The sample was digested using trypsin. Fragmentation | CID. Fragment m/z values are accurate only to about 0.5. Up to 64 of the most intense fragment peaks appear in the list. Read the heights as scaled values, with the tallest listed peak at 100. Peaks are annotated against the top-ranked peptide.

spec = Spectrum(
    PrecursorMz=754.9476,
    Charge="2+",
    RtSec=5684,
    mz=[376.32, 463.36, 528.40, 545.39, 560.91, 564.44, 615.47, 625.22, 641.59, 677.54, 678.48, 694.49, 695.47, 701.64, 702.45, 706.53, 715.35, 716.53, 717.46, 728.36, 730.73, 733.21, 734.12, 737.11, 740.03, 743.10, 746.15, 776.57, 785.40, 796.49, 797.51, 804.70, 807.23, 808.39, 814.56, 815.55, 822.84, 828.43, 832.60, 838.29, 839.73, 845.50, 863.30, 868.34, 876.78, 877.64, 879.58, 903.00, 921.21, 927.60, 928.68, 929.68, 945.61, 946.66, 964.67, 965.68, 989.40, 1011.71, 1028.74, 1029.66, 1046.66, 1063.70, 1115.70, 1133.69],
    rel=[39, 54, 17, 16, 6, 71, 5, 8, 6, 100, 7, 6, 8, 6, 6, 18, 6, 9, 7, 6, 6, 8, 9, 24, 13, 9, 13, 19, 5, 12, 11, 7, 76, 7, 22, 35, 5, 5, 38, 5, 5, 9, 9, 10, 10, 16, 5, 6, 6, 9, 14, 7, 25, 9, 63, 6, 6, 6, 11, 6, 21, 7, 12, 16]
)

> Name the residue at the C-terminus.
Residue: lysine (K).

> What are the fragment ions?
[(376.32, "y1+"), (463.36, "y2+"), (528.40, "b5-NH3+"), (545.39, "b5+"), (564.44, "y3+"), (615.47, "b6-NH3+"), (677.54, "y4+"), (678.48, "y4+ iso1"), (716.53, "b7-NH3+"), (746.15, "p-H2O++"), (776.57, "y5+"), (814.56, "b8-H2O+"), (815.55, "b8-NH3+"), (832.60, "b8+"), (877.64, "y6+"), (927.60, "b9-H2O+"), (928.68, "b9-NH3+"), (929.68, "b9-NH3+ iso1"), (945.61, "b9+"), (964.67, "y7+"), (965.68, "y7+ iso1"), (1028.74, "b10-H2O+"), (1046.66, "b10+"), (1063.70, "y8+"), (1115.70, "b11-H2O+"), (1133.69, "b11+")]

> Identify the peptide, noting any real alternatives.
FLANVSTVLTSK[TMT6plex] (confident, 99%)

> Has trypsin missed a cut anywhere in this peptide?
Missed cleavages: none.

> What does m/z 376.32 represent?
The ion y1+ gives the peak at m/z 376.32; it corresponds to the last residue (K), charge 1+.